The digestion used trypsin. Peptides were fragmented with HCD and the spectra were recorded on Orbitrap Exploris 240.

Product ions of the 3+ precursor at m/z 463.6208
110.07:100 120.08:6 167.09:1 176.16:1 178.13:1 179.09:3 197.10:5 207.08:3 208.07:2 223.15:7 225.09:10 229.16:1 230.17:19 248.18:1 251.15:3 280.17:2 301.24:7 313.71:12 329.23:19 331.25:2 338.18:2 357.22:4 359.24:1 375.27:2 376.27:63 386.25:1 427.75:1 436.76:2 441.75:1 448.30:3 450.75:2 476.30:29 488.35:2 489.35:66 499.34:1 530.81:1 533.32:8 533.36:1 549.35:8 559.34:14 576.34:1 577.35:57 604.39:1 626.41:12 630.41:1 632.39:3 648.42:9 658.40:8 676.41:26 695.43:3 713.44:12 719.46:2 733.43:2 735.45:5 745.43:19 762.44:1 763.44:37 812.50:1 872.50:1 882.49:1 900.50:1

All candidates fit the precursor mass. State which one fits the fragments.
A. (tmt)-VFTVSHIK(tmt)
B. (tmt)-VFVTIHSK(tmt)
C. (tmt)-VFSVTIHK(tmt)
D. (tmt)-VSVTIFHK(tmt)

Candidate A.

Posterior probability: 99%
Marked peaks:
376.27	y1
489.35	y2
626.41	y3
313.71	y3(2+)
713.44	y4
357.22	y4(2+)
812.50	y5
530.81	y7(2+)
329.23	b1
476.30	b2
577.35	b3
676.41	b4
763.44	b5
900.50	b6
450.75	b6(2+)
359.24	y1-NH3
695.43	y4-H2O
559.34	b3-H2O
658.40	b4-H2O
745.43	b5-H2O
882.49	b6-H2O
441.75	b6-H2O(2+)
301.24	a1
448.30	a2
549.35	a3
648.42	a4
735.45	a5
872.50	a6
197.10	SH-CO internal
207.08	SH-H2O internal
223.15	HI-CO internal
225.09	SH internal
251.15	HI internal
338.18	SHI internal
110.07	immonium H
120.08	immonium F
230.17	cleaved tag